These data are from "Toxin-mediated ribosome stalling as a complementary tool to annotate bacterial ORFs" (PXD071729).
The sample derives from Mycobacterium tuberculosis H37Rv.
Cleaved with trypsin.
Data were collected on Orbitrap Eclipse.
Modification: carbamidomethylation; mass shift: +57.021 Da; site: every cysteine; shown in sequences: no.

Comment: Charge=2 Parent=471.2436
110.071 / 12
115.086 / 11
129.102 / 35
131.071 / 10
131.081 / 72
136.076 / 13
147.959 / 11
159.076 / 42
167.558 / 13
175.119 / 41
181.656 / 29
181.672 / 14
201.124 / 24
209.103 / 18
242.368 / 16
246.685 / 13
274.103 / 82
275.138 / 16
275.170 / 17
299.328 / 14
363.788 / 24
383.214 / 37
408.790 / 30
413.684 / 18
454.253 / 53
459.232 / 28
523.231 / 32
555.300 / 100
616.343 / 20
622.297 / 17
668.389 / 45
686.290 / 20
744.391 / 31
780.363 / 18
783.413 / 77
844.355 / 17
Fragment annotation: 110.071 -> H immonium | 131.081 -> a2 | 159.076 -> b2 | 175.119 -> y1 | 209.103 -> internal AH | 274.103 -> b3 | 383.214 -> y3 | 454.253 -> y4 | 555.300 -> y5 | 668.389 -> y6 | 783.413 -> y7
Peptide call: SADLTAHAR
Conf.: 99%
Other possibilities: none
PTMs: none
Monoisotopic mass: 940.4726 Da
Share of listed intensity explained: 54%
Taxon: Mycobacterium tuberculosis
Stretches of unproven order: S1-A2, H7-A8